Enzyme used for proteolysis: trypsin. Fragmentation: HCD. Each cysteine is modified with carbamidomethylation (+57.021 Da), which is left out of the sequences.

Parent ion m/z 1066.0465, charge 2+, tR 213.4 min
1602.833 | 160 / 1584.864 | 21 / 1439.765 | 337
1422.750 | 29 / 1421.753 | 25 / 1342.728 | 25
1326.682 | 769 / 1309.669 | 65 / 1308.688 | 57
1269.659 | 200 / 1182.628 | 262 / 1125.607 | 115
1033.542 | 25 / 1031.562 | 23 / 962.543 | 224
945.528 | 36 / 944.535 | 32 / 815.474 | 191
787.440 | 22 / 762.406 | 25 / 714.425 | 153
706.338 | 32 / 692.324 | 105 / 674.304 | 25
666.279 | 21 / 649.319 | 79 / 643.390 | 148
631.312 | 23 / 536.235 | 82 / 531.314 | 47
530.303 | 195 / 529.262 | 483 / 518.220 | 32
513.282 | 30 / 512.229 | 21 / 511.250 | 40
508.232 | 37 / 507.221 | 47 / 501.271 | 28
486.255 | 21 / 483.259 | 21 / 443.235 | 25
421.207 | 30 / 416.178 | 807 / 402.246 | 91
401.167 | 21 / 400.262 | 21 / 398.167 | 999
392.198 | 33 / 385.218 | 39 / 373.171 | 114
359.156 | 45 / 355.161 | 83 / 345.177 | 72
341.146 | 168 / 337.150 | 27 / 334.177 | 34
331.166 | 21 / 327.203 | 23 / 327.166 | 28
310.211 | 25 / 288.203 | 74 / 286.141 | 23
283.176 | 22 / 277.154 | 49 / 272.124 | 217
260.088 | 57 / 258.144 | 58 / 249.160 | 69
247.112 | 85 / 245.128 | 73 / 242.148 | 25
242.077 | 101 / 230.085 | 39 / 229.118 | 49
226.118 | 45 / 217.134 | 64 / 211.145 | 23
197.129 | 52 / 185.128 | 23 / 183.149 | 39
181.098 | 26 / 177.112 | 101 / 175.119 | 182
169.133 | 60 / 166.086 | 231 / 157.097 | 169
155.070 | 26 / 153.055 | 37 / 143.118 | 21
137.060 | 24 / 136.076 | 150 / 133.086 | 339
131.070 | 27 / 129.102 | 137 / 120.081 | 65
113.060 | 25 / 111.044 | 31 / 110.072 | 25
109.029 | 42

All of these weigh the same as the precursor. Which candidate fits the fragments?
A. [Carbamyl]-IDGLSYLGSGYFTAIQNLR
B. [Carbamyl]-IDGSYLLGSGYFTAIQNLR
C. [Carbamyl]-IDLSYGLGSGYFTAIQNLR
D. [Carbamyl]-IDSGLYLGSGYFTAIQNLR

D, which is [Carbamyl]-IDSGLYLGSGYFTAIQNLR.

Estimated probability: 0.99
Ion assignments: 398.17 = b4-H2O; 416.18 = b4; 1326.68 = y12; 529.26 = b5; 1439.77 = y13; 1182.63 = y10; 962.54 = y8; 272.12 = b2; 1269.66 = y11; 530.30 = y4; 815.47 = y7; 175.12 = y1; 157.10 = b1; 341.15 = b3-H2O; 1602.83 = y14; 714.43 = y6; 136.08 = imm Y; 643.39 = y5; 129.10 = a1; 1125.61 = y9; 373.17 = DSGL internal; 692.32 = b6; 242.08 = DSG-H2O internal; 402.25 = y3; 288.20 = y2; 249.16 = LY-CO internal; 120.08 = imm F; 258.14 = SGL internal; 260.09 = DSG internal; 277.15 = LY internal; 359.16 = b3; 511.25 = b5-H2O; 385.22 = y3-NH3; 334.18 = GLY internal; 944.54 = y8-H2O; 513.28 = y4-NH3; 421.21 = SGLY internal; 1422.75 = y13-NH3; 242.15 = IQ internal; 1421.75 = y13-H2O; 185.13 = AI internal